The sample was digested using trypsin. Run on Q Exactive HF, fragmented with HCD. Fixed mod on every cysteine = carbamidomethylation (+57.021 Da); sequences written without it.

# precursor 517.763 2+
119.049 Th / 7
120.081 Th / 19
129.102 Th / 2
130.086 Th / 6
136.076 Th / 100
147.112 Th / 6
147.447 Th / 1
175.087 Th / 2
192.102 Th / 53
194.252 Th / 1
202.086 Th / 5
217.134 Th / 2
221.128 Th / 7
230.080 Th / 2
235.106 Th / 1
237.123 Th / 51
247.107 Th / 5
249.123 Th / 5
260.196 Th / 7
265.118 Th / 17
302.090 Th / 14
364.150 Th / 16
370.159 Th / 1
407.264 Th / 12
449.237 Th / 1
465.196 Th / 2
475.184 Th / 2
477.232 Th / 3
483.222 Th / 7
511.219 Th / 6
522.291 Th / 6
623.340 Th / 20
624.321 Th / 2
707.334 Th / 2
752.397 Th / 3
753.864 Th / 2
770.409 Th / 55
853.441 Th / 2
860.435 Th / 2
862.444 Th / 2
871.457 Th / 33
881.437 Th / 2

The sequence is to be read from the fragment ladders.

Converting the precursor at m/z 517.763 (2+) to neutral mass gives 1033.511 Da.

y series read C-terminus first; origin at water plus a proton (19.018):
y1 147.112: +128.094 = K
y2 260.196: +113.084 = L/I
y3 407.264: +147.068 = F
y4 522.291: +115.027 = D
y5 623.340: +101.049 = T
y6 770.409: +147.069 = F
y7 871.457: +101.048 = T
Delta (MH+ - last y): 163.06 = Y

The peptide in the match is YTFTDFLK, at 1033.512 Da by calculation. The ladders do not distinguish L from I.

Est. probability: 99%
Peak labels:
Y immonium 136.076
y6 770.409
a2 237.123
y7 871.457
y5 623.340
F immonium 120.081
b2 265.118
internal FTD 364.150
y3 407.264
internal TF-CO 221.128
y2 260.196
internal FTDF 511.219
y1 147.112
y4 522.291
y1-NH3 130.086
b2-H2O 247.107
internal TF 249.123
y6-H2O 752.397
internal TDFL 477.232
y1-H2O 129.102
internal TFTD 465.196
y7-H2O 853.441